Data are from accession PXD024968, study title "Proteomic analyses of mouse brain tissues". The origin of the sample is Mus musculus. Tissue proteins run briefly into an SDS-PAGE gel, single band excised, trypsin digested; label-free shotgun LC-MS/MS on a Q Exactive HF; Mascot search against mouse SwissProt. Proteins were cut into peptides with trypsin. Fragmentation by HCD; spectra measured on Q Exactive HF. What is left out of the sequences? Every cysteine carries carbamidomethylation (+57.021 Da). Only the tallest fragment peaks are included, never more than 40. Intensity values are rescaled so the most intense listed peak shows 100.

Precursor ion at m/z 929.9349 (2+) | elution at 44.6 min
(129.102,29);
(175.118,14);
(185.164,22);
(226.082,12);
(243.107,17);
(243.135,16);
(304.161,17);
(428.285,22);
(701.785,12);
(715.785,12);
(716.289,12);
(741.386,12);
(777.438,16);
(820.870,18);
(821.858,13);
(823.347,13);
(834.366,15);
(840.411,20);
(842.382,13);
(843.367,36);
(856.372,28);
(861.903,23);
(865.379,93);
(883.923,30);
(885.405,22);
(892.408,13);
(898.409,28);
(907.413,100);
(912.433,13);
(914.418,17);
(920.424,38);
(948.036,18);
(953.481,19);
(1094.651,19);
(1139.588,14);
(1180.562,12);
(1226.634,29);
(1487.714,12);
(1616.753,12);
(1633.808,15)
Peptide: NQENFSSVLYKENMR
Reliability: probable, 90%
Calculated monoisotopic mass: 1857.8679 Da
Backbone bonds with an ion: 7 of 14
Precursor neutral mass: 1857.855 Da
Fragment ions: 175.118 y1, 226.082 b2-NH3, 243.107 b2, 834.366 b14-NH3 2+, 840.411 y6, 953.481 y7, 1139.588 y9, 1226.634 y10, 1487.714 y12, 1616.753 y13